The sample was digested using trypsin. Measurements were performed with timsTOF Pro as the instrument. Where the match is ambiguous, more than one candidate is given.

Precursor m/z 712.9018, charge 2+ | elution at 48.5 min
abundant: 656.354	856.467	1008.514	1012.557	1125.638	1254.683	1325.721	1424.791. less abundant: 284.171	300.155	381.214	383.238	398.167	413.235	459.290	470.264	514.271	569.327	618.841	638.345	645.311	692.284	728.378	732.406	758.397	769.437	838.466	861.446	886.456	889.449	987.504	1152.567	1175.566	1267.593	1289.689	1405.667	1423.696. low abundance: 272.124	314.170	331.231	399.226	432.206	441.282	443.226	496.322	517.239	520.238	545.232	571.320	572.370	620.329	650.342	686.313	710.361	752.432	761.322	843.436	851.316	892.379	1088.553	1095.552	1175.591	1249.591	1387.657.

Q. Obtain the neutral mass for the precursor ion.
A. Evaluating 2 × (m/z − 1.00728) gives 1423.789 Da.

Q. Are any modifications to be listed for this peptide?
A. Yes, it carries carbamidomethylation on C8.

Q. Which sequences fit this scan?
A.
- VAELRSLC[+57.0215]IVHK	almost certain, 99%

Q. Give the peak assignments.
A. y7 = 856.467 | parent = 1424.791 | y8 = 1012.557 | y9 = 1125.638 | y10 = 1254.683 | y11 = 1325.721 | y5 = 656.354 | y6 = 769.437 | b3 = 300.155 | y10-H2O++ = 618.841 | y7-H2O = 838.466 | y3 = 383.238 | y2 = 284.171 | b5 = 569.327 | b4 = 413.235 | y4 = 496.322 | b10++ = 571.320 | int AEL = 314.170 | b7-NH3 = 752.432